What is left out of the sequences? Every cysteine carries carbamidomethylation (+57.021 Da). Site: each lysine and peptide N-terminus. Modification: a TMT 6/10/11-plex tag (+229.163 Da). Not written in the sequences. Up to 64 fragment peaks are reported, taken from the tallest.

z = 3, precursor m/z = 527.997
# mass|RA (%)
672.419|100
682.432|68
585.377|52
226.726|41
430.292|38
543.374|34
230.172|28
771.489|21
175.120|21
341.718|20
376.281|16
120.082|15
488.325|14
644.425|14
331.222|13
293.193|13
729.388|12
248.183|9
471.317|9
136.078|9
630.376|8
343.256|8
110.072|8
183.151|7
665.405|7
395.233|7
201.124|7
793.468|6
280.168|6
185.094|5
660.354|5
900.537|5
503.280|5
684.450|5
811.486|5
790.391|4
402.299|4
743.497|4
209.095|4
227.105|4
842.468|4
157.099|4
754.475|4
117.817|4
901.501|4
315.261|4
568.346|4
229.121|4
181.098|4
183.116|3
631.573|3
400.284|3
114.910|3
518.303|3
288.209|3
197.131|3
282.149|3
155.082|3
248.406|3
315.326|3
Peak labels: 175.120: y(1), 288.209: y(2), 488.325: y(4), 585.377: y(5), 293.193: y(5)(2+), 682.432: y(6), 341.718: y(6)(2+), 811.486: y(7), 331.222: b(1), 430.292: b(2), 543.374: b(3), 672.419: b(4), 771.489: b(5), 900.537: b(6), 568.346: y(5)-17, 665.405: y(6)-17, 793.468: y(7)-18, 402.299: a(2), 644.425: a(4), 743.497: a(5), 157.099: PS-28 internal, 183.116: SL-18 internal, 185.094: PS internal, 201.124: SL internal, 209.095: EP-18 internal, 227.105: EP internal, 229.121: EV internal, 282.149: PPS internal, 395.233: PPSL internal, 230.172: cleaved tag
Candidate: TVIEVEPPSLLR (99%)
Modifications: only the fixed ones
Intensity explained: 71%
Bonds covered: 10 of 11
Neutral mass: 1580.969 Da
Stretches of unproven order: S9-L10

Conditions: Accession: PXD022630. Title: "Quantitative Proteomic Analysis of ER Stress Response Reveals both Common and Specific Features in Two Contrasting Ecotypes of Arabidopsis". The biological source of the sample is Arabidopsis thaliana. Digestion: trypsin. Which instrument and fragmentation? Q Exactive and HCD.